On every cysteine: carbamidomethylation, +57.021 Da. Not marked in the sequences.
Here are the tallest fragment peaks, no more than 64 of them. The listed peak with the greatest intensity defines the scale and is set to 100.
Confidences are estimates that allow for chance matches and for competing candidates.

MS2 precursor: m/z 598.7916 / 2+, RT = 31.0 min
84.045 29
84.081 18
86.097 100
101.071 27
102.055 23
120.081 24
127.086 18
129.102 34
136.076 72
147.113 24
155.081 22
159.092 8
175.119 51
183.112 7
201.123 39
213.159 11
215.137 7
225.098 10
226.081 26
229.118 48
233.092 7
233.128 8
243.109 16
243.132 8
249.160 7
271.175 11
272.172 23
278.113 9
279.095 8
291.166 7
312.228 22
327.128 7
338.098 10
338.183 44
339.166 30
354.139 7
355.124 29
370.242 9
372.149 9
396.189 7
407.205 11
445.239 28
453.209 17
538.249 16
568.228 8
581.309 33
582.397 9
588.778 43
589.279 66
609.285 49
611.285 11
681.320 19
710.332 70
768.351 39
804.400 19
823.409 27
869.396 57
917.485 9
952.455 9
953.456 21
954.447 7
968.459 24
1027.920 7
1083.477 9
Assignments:
86.097 → imm. L/I
136.076 → imm. Y
175.119 → y1
201.123 → a2
229.118 → b2
338.183 → y2
453.209 → y3
568.228 → y4
681.320 → y5
768.351 → y6
869.396 → y7
968.459 → y8
1083.477 → y9
Sequences that fit:
  LDVTSIDDYR | confident
Chemical formula: C51H81N13O20
Calculated monoisotopic mass: 1195.5721 Da
Mass error: -2.9 ppm
Bonds covered: 9 of 9
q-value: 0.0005
Stretches of unproven order: none

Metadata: Salivary glands of four mature females per species dissected, sonicated in extraction buffer, centrifuged; reduced, alkylated, 2D Clean-Up Kit, in-solution trypsin digestion; nanoLC-ESI Q Exactive Plus, positive mode. The sample: material: salivary glands (mature females); extract: soluble protein, trypsin digest. Proteolysis: trypsin. Spectrometer: Q Exactive Plus.